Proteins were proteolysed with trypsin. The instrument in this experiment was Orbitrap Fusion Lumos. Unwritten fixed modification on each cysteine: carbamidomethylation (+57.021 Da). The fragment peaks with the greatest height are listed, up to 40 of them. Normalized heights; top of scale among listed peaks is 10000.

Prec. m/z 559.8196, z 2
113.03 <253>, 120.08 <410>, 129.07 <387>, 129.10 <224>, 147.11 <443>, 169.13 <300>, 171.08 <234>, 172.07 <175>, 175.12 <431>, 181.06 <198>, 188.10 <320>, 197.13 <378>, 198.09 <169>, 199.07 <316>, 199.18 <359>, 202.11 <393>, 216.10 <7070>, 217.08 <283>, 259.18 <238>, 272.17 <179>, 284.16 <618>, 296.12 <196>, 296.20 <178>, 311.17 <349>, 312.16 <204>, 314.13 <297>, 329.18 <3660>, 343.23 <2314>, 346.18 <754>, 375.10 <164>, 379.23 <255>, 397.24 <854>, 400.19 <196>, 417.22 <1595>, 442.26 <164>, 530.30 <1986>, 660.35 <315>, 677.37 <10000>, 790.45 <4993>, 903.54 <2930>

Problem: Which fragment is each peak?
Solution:
y1 +R 175.12
y3 +GN 346.18
y4 +A 417.22
y5 +L 530.30
y6 +F 677.37
y7 +I 790.45
y8 +L 903.54
b2 +TN 216.10
b3 +L 329.18
b4 +I 442.26
y4-NH3 400.19
y6-NH3 660.35
b2-H2O 198.09
b2-NH3 199.07
b3-H2O 311.17
b3-NH3 312.16
a2 188.10
internal AG 129.07
internal GN 172.07
imm. F 120.08

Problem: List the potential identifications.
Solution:
* TNLIFLAGNR [99%]

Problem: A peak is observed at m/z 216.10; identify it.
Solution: The annotation at m/z 216.10 is b2, which stands for the first 2 residues (TN), charge 1+.

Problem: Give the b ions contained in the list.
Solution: b2, b3 and b4.

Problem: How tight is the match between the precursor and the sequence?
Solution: The theoretical value, m/z 559.8195, yields a relative error of +0.2 ppm.